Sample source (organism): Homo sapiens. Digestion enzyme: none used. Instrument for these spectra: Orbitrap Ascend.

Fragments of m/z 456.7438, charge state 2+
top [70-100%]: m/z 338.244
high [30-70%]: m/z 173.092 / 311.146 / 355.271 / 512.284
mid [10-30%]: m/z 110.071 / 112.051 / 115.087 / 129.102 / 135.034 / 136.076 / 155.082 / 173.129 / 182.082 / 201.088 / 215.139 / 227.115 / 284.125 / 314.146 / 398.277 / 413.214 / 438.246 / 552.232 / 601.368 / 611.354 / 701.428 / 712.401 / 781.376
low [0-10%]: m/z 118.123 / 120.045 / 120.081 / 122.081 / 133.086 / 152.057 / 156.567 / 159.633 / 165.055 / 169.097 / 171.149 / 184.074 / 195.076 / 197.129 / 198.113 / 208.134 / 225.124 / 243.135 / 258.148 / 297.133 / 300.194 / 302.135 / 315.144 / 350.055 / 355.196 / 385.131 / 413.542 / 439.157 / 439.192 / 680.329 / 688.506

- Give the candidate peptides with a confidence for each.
  AETVVVSAH
Conf.: 0.99

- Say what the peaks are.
  m/z 110.07: H immonium
m/z 173.09: a2
m/z 201.09: b2
m/z 227.12: y2
m/z 258.15: internal VSA
m/z 284.13: b3-H2O
m/z 300.19: internal TVV
m/z 302.14: b3
m/z 314.15: y3
m/z 413.21: y4
m/z 512.28: y5
m/z 611.35: y6
m/z 712.40: y7

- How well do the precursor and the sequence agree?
  That is an error of +2.0 ppm, since the calculated m/z is 456.7429.